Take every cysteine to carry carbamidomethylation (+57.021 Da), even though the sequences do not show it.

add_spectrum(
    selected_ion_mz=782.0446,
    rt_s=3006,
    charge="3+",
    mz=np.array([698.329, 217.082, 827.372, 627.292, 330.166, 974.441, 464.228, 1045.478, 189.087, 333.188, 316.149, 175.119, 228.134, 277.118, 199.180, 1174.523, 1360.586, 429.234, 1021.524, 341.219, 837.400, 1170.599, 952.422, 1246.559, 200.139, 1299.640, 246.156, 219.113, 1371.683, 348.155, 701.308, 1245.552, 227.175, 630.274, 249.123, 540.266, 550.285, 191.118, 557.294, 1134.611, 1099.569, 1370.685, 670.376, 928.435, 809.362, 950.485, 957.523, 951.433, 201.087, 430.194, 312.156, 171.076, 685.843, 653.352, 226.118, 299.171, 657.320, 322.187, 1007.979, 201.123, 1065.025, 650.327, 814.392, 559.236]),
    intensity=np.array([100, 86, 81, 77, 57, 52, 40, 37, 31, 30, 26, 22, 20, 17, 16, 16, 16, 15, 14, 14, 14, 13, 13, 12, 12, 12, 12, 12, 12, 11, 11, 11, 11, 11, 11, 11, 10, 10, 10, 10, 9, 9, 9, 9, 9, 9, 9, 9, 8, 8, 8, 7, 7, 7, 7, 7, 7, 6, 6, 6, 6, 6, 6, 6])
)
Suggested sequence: SELLNLADKDAEAFEAYMSAR - very high
Mods: none
Elemental formula: C101H158N26O36S
Calculated mass: 2343.1053 Da
Cleavages seen: 17 of 20
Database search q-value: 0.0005
Protein: Methenyltetrahydrofolate cyclohydrolase (COPRO5265_0481, B5Y7U3)
Residues: 66-86
Protein's organism: Coprothermobacter proteolyticus
Precursor neutral mass: 2343.112 Da
Order not shown by the fragments: S1-E2, A7-K9
Peak labels:
* 175.119 = y1
* 189.087 = a2
* 191.118 = internal-AF-CO
* 199.180 = internal-LL-CO
* 200.139 = internal-LN-CO
* 201.087 = internal-AE
* 217.082 = b2
* 219.113 = internal-AF
* 227.175 = internal-LL
* 228.134 = internal-LN
* 246.156 = y2
* 249.123 = internal-FE-CO
* 277.118 = internal-FE
* 299.171 = internal-NLA
* 312.156 = b3-H2O
* 330.166 = b3
* 333.188 = y3
* 341.219 = internal-LLN
* 348.155 = internal-EAF
* 430.194 = internal-ADKD
* 464.228 = y4
* 540.266 = b5-NH3
* 550.285 = b10++
* 557.294 = b5
* 627.292 = y5
* 650.327 = b12++
* 653.352 = b6-NH3
* 670.376 = b6
* 685.843 = b13++
* 698.329 = y6
* 809.362 = y7-H2O
* 827.372 = y7
* 951.433 = y17++
* 974.441 = y8
* 1007.979 = y18++
* 1045.478 = y9
* 1099.569 = b10
* 1170.599 = b11
* 1174.523 = y10
* 1245.552 = y11
* 1246.559 = y11 isotope
* 1299.640 = b12
* 1360.586 = y12
* 1370.685 = b13
* 1371.683 = b13 isotope

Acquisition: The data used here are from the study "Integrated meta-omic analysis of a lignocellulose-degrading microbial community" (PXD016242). Experimental condition: organism: SEM1b microbial consortium (Ruminiclostridium thermocellum, Coprothermobacter proteolyticus, Methanothermobacter thermautotrophicus and others); material: cells from culture; medium: spruce cellulose medium; time: 13 h. Proteolytic enzyme: trypsin. Acquisition details: instrument Q Exactive, fragmentation HCD.